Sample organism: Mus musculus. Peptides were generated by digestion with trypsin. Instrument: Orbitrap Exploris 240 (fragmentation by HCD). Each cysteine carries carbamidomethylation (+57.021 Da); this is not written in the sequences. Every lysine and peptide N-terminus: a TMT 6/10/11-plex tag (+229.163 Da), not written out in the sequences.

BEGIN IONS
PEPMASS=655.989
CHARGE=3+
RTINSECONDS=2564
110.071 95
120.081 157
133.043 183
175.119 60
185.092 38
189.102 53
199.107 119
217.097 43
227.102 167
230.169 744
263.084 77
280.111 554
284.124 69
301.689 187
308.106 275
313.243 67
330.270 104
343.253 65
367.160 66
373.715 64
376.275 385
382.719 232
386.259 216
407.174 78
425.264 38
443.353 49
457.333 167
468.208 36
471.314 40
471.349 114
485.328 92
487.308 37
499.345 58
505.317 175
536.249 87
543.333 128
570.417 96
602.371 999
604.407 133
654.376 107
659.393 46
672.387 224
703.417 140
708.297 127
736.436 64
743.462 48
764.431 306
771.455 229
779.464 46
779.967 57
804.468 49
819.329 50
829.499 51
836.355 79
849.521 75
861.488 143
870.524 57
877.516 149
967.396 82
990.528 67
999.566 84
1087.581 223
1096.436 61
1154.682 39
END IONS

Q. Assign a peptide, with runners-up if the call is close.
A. IQGGSVVEMQGDEMTR
Certainty: 99%
Other contenders: nothing close

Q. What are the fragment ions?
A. 175.119 y1+ | 536.249 y4+ | 708.297 y6+ | 836.355 y7+ | 967.396 y8+ | 1096.436 y9+ | 343.253 b1+ | 471.314 b2+ | 672.387 b5+ | 771.455 b6+ | 870.524 b7+ | 999.566 b8+ | 819.329 y7-NH3+ | 654.376 b5-H2O+ | 743.462 a6+ | 230.169 tag ion